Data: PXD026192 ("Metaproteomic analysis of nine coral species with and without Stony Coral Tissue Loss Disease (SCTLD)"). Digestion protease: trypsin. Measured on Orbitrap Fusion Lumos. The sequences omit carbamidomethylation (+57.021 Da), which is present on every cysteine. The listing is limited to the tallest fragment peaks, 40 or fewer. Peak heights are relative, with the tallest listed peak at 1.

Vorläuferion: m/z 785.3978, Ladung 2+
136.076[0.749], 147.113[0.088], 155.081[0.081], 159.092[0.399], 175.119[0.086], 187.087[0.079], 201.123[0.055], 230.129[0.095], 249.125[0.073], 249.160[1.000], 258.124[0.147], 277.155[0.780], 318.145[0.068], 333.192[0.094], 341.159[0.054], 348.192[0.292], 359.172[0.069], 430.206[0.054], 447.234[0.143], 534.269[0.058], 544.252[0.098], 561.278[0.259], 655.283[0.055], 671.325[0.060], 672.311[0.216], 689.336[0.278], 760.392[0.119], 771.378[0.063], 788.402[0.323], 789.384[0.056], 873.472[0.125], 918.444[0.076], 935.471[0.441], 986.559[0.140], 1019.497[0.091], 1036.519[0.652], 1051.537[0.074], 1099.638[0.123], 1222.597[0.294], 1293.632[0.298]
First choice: YLAWTFVQNNWK [confident, 99%]
Molecular formula: C77H104N18O18; Calculated monoisotopic mass: 1568.7776 Da; Precursor error: +2.2 ppm; Share of listed intensity explained: 86%; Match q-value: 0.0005; Residues whose order the peaks leave open: Y1-L2
Annotated peaks: 136.076: immonium Y, 147.113: y1, 159.092: immonium W, 230.129: int. AW-CO, 249.160: a2, 258.124: int. AW, 277.155: b2, 333.192: y2, 341.159: int. AWT-H2O, 348.192: b3, 359.172: int. AWT, 430.206: y3-NH3, 447.234: y3, 534.269: b4, 544.252: y4-NH3, 561.278: y4, 672.311: y5-NH3, 689.336: y5, 771.378: y6-NH3, 788.402: y6, 918.444: y7-NH3, 935.471: y7, 1019.497: y8-NH3, 1036.519: y8, 1222.597: y9, 1293.632: y10